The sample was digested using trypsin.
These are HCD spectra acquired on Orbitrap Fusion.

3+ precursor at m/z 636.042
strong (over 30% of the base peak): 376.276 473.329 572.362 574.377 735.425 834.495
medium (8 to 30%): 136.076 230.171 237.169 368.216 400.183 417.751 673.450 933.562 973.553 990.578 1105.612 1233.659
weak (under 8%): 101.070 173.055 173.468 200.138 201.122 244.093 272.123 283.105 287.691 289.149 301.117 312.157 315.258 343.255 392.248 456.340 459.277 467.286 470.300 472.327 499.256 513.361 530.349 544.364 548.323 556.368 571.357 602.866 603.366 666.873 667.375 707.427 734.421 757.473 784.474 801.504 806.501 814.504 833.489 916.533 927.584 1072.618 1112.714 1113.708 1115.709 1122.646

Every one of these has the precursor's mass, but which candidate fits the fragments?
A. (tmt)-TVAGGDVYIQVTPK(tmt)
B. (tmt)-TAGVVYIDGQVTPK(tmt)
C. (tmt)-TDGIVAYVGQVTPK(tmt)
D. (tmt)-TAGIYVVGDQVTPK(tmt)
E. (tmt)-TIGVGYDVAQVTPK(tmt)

Option D. Number of matched b and y ions: 9 for A, 12 for B, 9 for C, 18 for D and 9 for E.

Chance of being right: 99%
Ion assignments:
  376.276 y1
  473.329 y2
  237.169 y2++
  574.377 y3
  287.691 y3++
  673.450 y4
  801.504 y5
  916.533 y6
  973.553 y7
  1072.618 y8
  459.277 b3
  572.362 b4
  735.425 b5
  834.495 b6
  933.562 b7
  990.578 b8
  1105.612 b9
  1233.659 b10
  556.368 y3-H2O
  784.474 y5-NH3
  392.248 y5-H2O++
  544.364 a4
  707.427 a5
  806.501 a6
  173.055 GD internal
  201.122 VT internal
  244.093 DQ internal
  272.123 VGD internal
  301.117 GDQ internal
  400.183 VGDQ internal
  101.070 imm(Q)
  136.076 imm(Y)
  230.171 whole tag